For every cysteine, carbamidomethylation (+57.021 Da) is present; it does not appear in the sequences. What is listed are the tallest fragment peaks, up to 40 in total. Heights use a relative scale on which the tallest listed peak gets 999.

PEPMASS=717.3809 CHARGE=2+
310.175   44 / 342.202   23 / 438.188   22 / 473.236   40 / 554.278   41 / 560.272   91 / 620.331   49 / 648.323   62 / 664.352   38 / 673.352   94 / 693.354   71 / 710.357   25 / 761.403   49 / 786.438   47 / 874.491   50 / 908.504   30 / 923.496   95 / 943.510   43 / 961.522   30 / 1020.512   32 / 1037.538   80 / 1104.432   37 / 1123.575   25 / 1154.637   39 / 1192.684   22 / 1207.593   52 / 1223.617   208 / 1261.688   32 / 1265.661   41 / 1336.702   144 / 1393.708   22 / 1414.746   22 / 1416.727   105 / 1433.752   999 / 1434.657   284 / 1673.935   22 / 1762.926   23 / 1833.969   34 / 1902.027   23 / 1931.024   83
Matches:
#1 PLWNHLLSYYK (0.99)
Modified residues: none | Calculated mass: 1432.7503 Da | Precursor mass error: -2.1 ppm | Explained intensity: 68% | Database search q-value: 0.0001 | From protein: Regulator of nonsense transcripts 1 (Upf1, Q9EPU0) | Position in protein: 889-899 | Protein's organism: Mus musculus | Measured neutral mass: 1432.747 Da
Interpreted peaks:
310.175   44 (y2) / 342.202   23 (n/a) / 438.188   22 (int(WNH)) / 473.236   40 (y3) / 554.278   41 (b9-17^2) / 560.272   91 (y4) / 620.331   49 (a5) / 648.323   62 (b5) / 664.352   38 (n/a) / 673.352   94 (y5) / 693.354   71 (n/a) / 710.357   25 (n/a) / 761.403   49 (b6) / 786.438   47 (y6) / 874.491   50 (b7) / 908.504   30 (n/a) / 923.496   95 (y7) / 943.510   43 (b8-18) / 961.522   30 (b8) / 1020.512   32 (y8-17) / 1037.538   80 (y8) / 1104.432   37 (n/a) / 1123.575   25 (n/a) / 1154.637   39 (n/a) / 1192.684   22 (n/a) / 1207.593   52 (n/a) / 1223.617   208 (y9) / 1261.688   32 (n/a) / 1265.661   41 (n/a) / 1336.702   144 (y10) / 1393.708   22 (n/a) / 1414.746   22 (n/a) / 1416.727   105 (n/a) / 1433.752   999 (parent) / 1434.657   284 (n/a) / 1673.935   22 (n/a) / 1762.926   23 (n/a) / 1833.969   34 (n/a) / 1902.027   23 (n/a) / 1931.024   83 (n/a)

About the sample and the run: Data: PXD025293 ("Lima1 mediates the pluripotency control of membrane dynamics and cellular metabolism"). This one is from Mus musculus. Experimental condition: treatment: proximity-dependent biotinylation of Lima1 interactors; extract: anti-biotin antibody enrichment of biotinylated peptides. Proteins were subjected to digestion with trypsin. Instrument used: timsTOF Pro. Processing: isotope clusters collapsed and converted to charge 1; other peaks left as measured.